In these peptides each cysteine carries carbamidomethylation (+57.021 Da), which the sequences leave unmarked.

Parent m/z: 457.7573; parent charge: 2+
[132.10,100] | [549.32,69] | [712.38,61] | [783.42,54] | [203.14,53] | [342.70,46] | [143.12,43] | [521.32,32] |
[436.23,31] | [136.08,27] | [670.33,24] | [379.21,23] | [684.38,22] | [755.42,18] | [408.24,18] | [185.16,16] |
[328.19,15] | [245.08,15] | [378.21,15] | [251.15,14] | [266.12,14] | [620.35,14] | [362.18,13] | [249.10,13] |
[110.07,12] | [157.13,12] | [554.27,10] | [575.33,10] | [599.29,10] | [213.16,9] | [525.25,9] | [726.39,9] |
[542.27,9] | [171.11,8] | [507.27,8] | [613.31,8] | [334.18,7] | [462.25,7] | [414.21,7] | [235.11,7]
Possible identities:
#1 GLQHLYAL - near certain, 98%
Modifications: none
Chemical formula: C43H67N11O11
Calculated mass: 913.5022 Da
Precursor error: -2.3 ppm
Backbone bonds with an ion: 5 of 7
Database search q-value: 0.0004
From protein: Biglycan (BGN, P21810)
Location: 112-119
Protein's organism: Homo sapiens
Measured neutral mass: 913.500 Da
Stretches of unproven order: G1-L2, Q3-H4
Marked peaks: 132.10: y1, 549.32: b5, 712.38: b6, 783.42: b7, 203.14: y2, 143.12: a2, 521.32: a5, 436.23: b4, 136.08: imm Y, 379.21: internal LQH, 684.38: a6, 755.42: a7, 408.24: a4, 251.15: internal HL, 266.12: internal QH, 110.07: imm H, 542.27: internal QHLY, 171.11: b2, 414.21: internal HLY, 235.11: internal YA

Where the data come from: Source organism: Homo sapiens. Sample details: material: intervertebral disc; extract: 4M guanidine hydrochloride extract, tryptic peptides; fraction: high pH reversed-phase fraction 2. The digestion used trypsin. The mass spectrometer used was Orbitrap Fusion Lumos, with HCD as the fragmentation method.